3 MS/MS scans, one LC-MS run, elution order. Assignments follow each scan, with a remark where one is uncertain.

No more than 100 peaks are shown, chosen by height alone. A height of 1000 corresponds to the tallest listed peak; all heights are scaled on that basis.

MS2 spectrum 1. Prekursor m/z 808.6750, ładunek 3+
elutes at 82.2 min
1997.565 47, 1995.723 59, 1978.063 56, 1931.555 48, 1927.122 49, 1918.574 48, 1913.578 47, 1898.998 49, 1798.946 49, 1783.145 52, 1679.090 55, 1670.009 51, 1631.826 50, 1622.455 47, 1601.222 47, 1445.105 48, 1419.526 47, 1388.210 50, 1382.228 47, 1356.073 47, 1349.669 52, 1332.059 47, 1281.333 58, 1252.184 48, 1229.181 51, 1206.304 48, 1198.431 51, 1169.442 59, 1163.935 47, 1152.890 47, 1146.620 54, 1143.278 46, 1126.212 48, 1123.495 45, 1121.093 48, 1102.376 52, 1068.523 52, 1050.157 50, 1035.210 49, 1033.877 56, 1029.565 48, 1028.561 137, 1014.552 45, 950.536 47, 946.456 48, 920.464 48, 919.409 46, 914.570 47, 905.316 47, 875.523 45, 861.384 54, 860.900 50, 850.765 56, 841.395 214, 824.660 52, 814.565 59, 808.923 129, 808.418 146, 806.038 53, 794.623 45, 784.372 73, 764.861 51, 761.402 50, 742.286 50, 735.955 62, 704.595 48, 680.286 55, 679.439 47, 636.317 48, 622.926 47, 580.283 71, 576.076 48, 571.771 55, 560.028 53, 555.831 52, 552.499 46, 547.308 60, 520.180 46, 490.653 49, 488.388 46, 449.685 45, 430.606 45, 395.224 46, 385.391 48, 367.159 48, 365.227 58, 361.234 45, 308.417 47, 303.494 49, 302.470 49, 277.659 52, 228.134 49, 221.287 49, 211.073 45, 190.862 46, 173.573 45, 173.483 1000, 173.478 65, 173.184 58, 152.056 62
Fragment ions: no assignments
Top hit: none found
Precursor neutral mass: 2423.003 Da

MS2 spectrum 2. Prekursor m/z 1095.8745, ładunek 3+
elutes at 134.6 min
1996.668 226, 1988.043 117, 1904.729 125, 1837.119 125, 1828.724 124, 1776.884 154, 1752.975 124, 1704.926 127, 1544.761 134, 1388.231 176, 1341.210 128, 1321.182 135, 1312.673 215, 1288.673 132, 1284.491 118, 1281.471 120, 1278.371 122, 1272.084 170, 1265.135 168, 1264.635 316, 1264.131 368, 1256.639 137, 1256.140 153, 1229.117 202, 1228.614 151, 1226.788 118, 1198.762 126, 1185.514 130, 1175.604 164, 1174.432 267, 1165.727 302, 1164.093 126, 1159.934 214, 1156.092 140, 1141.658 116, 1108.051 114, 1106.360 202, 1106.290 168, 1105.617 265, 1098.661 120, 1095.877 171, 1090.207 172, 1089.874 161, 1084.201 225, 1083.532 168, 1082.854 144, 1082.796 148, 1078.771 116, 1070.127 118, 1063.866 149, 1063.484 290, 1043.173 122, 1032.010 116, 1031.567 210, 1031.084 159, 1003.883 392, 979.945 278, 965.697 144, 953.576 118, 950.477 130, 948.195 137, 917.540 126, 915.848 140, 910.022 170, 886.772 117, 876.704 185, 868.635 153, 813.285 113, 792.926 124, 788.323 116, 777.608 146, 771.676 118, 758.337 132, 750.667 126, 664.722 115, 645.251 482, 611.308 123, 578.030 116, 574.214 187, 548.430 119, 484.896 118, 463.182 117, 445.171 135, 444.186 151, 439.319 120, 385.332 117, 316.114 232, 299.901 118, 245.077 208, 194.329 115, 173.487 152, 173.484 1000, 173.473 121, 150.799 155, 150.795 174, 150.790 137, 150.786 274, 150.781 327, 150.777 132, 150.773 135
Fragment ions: no assignments
Top hit: no confident match
Precursor neutral mass: 3284.602 Da

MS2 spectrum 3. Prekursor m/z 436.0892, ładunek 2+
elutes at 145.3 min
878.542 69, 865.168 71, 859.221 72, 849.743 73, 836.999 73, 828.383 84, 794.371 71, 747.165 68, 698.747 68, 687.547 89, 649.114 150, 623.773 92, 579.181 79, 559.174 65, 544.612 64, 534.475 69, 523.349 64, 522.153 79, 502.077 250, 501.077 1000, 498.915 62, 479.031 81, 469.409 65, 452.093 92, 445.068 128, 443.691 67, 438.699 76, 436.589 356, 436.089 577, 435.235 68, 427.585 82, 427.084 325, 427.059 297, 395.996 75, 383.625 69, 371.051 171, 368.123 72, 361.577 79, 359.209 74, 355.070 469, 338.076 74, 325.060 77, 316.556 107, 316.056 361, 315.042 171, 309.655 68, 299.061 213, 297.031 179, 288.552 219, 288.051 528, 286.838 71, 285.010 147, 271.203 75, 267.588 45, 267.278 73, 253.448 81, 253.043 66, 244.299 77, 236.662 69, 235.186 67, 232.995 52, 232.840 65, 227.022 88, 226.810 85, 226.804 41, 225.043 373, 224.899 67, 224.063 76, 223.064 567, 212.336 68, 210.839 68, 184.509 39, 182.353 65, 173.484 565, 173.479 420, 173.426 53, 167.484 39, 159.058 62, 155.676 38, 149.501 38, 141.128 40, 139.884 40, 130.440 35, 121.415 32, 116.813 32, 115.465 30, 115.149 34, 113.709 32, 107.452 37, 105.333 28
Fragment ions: no assignments
Top hit: no reliable match
Precursor neutral mass: 870.164 Da

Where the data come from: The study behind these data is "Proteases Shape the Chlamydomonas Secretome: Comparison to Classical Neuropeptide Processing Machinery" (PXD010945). The specimen is from Chlamydomonas reinhardtii. Sample conditions: material: soluble secretome of mating gametes; extract: SDS-PAGE gel slice, tryptic digest. Enzyme: trypsin. Instrument and fragmentation method: Orbitrap Fusion, HCD.